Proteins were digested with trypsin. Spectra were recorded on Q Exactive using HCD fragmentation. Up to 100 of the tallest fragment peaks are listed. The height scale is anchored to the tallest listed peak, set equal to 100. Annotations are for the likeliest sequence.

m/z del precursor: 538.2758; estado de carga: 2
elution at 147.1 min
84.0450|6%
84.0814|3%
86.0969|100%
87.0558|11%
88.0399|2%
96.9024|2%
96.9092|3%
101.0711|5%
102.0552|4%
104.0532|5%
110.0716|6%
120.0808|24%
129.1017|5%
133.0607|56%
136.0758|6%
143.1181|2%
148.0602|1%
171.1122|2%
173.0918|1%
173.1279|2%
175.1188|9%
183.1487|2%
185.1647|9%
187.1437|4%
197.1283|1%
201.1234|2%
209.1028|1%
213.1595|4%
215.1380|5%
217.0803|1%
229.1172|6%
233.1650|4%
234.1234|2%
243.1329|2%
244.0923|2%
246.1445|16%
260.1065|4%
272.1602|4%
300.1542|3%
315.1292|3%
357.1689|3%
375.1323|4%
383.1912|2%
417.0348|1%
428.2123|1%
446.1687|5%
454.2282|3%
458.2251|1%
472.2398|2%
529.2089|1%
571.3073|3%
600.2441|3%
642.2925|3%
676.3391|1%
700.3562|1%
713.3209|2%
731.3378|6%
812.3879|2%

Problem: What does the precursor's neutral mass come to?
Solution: 1074.537 Da = 2 × (m/z − 1.00728).

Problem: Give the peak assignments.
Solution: 133.0607 (y1) | 246.1445 (y2) | 260.1065 (b2) | 375.1323 (b3) | 446.1687 (b4) | 731.3378 (b7) | 229.1172 (y2-NH3) | 642.2925 (b6-H2O) | 713.3209 (b7-H2O) | 812.3879 (b8-H2O) | 143.1181 (internal-AV-CO) | 171.1122 (internal-AV) | 173.0918 (internal-TA) | 185.1647 (internal-VI-CO) | 187.1437 (internal-IT-CO) | 197.1283 (internal-IT-H2O) | 213.1595 (internal-VI) | 215.1380 (internal-IT) | 244.0923 (internal-QD) | 272.1602 (internal-TAV) | 300.1542 (internal-DAI) | 315.1292 (internal-QDA) | 428.2123 (internal-QDAI) | 84.0450 (immonium Q-NH3) | 86.0969 (immonium L/I) | 87.0558 (immonium N) | 88.0399 (immonium D) | 101.0711 (immonium Q) | 104.0532 (immonium M)

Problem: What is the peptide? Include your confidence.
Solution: MQDAITAVIN - 99%

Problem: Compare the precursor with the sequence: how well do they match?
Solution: The calculated m/z is 538.2762, so the error is -0.8 ppm.

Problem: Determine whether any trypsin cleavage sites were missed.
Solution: There are none.